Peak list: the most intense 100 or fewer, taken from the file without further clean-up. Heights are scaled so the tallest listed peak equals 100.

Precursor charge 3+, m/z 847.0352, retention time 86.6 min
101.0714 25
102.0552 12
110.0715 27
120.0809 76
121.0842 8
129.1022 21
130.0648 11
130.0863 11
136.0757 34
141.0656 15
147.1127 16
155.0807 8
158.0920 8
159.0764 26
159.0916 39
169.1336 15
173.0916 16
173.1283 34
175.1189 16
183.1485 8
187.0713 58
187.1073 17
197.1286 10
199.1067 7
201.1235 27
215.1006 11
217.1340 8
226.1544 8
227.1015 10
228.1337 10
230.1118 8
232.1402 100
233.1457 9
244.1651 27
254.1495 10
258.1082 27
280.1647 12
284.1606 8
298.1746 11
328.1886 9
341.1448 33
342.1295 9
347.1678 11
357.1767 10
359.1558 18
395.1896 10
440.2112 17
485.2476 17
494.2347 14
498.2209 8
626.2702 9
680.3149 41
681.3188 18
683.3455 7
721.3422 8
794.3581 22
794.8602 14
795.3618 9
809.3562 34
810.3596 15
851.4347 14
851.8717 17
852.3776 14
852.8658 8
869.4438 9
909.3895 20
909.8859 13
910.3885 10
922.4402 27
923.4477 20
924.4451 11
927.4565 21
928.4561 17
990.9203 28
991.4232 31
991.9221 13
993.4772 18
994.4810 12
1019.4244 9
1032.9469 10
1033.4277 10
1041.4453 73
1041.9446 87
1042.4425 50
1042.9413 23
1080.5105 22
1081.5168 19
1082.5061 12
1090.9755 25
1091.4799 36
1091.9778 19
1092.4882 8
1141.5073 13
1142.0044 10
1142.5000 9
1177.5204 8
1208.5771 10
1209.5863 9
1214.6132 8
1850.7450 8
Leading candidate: GEATVTYDDTNAAQSAIEWFDGR with a sodium ion in place of a proton (+21.982 Da) (unlocalised)
Estimated confidence: 90%
Close rivals: none found
Taxon: Drosophila melanogaster
What each peak is: 175.1189 [y1], 232.1402 [y2], 347.1678 [y3], 494.2347 [y4], 680.3149 [y5], 809.3562 [y6], 922.4402 [y7], 993.4772 [y8], 1080.5105 [y9], 1208.5771 [y10], 851.8717 [y15++], 909.3895 [y16++], 990.9203 [y17++], 1041.4453 [y18++], 1090.9755 [y19++], 1141.5073 [y20++], 187.0713 [b2], 258.1082 [b3], 359.1558 [b4], 158.0920 [y1-NH3], 341.1448 [b4-H2O], 440.2112 [b5-H2O], 159.0764 [a2], 230.1118 [a3], 155.0807 [AT-H2O internal], 173.0916 [AT internal], 173.1283 [TV-CO internal], 201.1235 [TV internal], 101.0714 [Q immonium], 102.0552 [E immonium], 120.0809 [F immonium], 136.0757 [Y immonium], 159.0916 [W immonium], 121.0842 [F immonium isotope], 233.1457 [y2 isotope], 681.3188 [y5 isotope], 810.3596 [y6 isotope], 852.3776 [y15++ isotope], 909.8859 [y16++ isotope], 910.3885 [y16++ 2nd isotope], 923.4477 [y7 isotope], 924.4451 [y7 2nd isotope], 991.4232 [y17++ isotope], 991.9221 [y17++ 2nd isotope], 994.4810 [y8 isotope], 1041.9446 [y18++ isotope], 1042.4425 [y18++ 2nd isotope], 1042.9413 [y18++ 3rd isotope], 1081.5168 [y9 isotope], 1091.4799 [y19++ isotope], 1091.9778 [y19++ 2nd isotope], 1092.4882 [y19++ 3rd isotope], 1142.0044 [y20++ isotope], 1142.5000 [y20++ 2nd isotope], 1209.5863 [y10 isotope]

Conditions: Organism: Drosophila melanogaster. The peptides result from digestion with trypsin. Data were collected with HCD fragmentation on Q Exactive.